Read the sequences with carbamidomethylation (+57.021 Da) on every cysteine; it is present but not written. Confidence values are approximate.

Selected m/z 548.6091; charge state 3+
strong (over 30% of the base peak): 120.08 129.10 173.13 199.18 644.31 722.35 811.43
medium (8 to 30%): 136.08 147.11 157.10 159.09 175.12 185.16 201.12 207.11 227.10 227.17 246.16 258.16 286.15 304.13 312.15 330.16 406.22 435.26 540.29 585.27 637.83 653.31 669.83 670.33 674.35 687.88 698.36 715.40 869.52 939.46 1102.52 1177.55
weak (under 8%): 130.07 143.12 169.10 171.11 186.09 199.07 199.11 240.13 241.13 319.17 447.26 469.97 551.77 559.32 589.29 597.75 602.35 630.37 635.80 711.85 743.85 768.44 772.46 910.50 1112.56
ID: SIGVGQYQHDLAEAR (near certain, 99%)
Mods: none | Calculated mass: 1642.8063 Da | Error: -0.5 ppm | Matched intensity: 32% | Protein: Transcriptional accessory protein (FRAAL0492, Q0RTD4) | Location: 475-489 | Protein's organism: Frankia alni | Residues the ladder does not order: S1-I2, G3-V4, G5-Q6, Q8-H9, L11-E13
Ions assigned: y1 at 175.12, y2 at 246.16, y5 at 559.32, y6 at 674.35, y8 at 939.46, y9 at 1102.52, y9++ at 551.77, y11++ at 644.31, y13++ at 722.35, b2 at 201.12, y11-NH3++ at 635.80, b3-H2O at 240.13, a2 at 173.13, imm. Y at 136.08

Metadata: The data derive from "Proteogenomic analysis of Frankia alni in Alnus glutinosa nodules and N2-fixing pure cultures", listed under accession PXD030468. Species sampled: Frankia alni. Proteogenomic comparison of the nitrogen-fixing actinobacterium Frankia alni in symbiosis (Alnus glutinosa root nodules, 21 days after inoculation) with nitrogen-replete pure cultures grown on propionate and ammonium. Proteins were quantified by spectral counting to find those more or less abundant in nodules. Sample conditions: strain: ACN14a. Protein cleavage by trypsin. Instrument of acquisition: Q Exactive HF.